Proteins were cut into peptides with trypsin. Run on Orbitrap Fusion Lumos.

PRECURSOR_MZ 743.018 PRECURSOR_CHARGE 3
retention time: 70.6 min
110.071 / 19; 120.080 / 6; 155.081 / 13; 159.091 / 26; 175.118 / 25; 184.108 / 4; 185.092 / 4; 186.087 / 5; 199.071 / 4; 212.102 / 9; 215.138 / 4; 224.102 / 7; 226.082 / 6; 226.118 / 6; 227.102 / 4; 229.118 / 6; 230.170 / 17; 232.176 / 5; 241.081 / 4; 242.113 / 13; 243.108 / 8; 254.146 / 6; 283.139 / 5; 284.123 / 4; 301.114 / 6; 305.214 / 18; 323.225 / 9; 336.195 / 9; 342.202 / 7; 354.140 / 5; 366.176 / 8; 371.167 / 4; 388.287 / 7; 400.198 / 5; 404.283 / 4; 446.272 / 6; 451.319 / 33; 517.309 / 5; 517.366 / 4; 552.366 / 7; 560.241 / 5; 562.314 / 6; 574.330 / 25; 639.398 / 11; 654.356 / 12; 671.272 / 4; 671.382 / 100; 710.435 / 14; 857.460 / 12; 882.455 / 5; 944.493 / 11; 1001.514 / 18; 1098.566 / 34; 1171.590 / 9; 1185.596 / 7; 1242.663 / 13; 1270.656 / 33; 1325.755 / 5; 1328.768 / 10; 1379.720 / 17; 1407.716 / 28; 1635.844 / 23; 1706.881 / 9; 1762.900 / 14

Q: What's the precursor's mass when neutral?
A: Subtract 1.00728 from the m/z and multiply the result by 3: 2226.032 Da.

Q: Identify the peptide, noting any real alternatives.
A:
- NQQDGQLEESPGSWPGAGTIR, confident, 99%

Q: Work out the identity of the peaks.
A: 155.081 = internal PG, 159.091 = imm(W), 175.118 = y1, 185.092 = internal SP, 186.087 = internal GQ, 215.138 = internal TI, 224.102 = internal SPG-18, 226.082 = b2-17, 226.118 = internal PGA, 242.113 = internal SPG, 243.108 = b2, 283.139 = internal PGAG, 301.114 = internal QDG, 336.195 = y7^2, 354.140 = b3-17, 371.167 = b3, 446.272 = y4, 517.309 = y5, 574.330 = y6, 654.356 = y7-17, 671.272 = b6, 671.382 = y7, 857.460 = y8, 944.493 = y9, 1001.514 = y10, 1098.566 = y11, 1185.596 = y12

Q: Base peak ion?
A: You are looking at y7 at m/z 671.382, which corresponds to the last 7 residues (PGAGTIR), charge 1+.